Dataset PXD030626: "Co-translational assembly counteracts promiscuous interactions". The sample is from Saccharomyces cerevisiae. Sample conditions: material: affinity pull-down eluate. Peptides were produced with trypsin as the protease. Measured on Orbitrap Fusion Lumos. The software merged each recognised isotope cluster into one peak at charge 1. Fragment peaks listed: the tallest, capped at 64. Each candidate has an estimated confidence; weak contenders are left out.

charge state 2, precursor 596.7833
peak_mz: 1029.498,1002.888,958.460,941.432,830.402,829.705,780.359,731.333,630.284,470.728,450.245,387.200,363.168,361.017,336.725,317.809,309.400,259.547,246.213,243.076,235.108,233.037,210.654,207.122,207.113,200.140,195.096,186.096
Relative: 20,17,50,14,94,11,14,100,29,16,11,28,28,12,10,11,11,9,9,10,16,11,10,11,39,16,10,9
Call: YAQVTNEPDR (confidence 0.99)
Mods: none
Molecular formula: C50H77N15O19
Mass error: +0.0 ppm
Intensity explained: 69%
Protein: Ribosome biogenesis protein NSA2 (NSA2, P40078)
Organism: Saccharomyces cerevisiae
Neutral mass: 1191.552 Da
Order taken from the database: N6-E7, P8-R10
Fragment ions: 207.113 is a2; 235.108 is b2; 363.168 is b3; 387.200 is y3; 470.728 is y8-H2O(2+); 630.284 is y5; 731.333 is y6; 830.402 is y7; 941.432 is y8-NH3; 958.460 is y8; 1029.498 is y9